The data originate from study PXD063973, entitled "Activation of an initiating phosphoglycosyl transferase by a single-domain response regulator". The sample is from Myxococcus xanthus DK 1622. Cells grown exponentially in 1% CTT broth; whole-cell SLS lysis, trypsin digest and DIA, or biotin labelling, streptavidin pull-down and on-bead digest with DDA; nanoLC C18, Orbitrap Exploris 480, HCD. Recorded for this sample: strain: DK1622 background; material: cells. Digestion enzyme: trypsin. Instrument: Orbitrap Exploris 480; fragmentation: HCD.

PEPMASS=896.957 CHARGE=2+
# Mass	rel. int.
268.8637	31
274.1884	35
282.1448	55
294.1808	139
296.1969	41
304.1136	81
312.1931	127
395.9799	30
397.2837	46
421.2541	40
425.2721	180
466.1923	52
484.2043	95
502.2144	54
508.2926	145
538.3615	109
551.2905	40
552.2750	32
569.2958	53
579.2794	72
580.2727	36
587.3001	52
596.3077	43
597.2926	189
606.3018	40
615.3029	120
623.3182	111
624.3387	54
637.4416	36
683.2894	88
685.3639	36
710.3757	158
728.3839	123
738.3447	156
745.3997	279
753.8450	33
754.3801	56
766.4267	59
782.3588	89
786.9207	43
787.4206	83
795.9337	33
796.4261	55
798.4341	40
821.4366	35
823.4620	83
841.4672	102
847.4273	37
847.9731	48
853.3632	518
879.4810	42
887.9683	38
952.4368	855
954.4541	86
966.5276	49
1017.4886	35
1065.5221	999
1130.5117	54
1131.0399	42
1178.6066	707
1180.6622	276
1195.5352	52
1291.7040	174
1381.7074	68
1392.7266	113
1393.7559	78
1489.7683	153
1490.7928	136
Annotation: 274.1884 (y2) | 294.1808 (int(PTL-H2O)) | 304.1136 (b3) | 312.1931 (int(PTL)) | 421.2541 (y3) | 484.2043 (b5-H2O) | 502.2144 (b5) | 508.2926 (y4) | 538.3615 (int(PTLLL)) | 587.3001 (a6) | 597.2926 (b6-H2O) | 615.3029 (b6) | 623.3182 (y5) | 710.3757 (b7-H2O) | 728.3839 (b7) | 738.3447 (y6) | 745.3997 (y13++) | 786.9207 (y14-H2O++) | 787.4206 (y14-NH3++) | 795.9337 (y14++) | 823.4620 (b8-H2O) | 841.4672 (b8) | 853.3632 (y7) | 952.4368 (y8) | 1065.5221 (y9) | 1178.6066 (y10) | 1291.7040 (y11) | 1392.7266 (y12) | 1489.7683 (y13)
Proposed peptide: SDTPTLLLVDDDSFVR (90%)
Molecular formula: C78H125N19O29
Theoretical neutral mass: 1791.8891 Da
Intensity explained: 71%
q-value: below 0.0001
Source protein: Response regulator (MXAN_6012, Q1CZM6)
Species: Myxococcus xanthus
Order taken from the database: S1-D2, V15-R16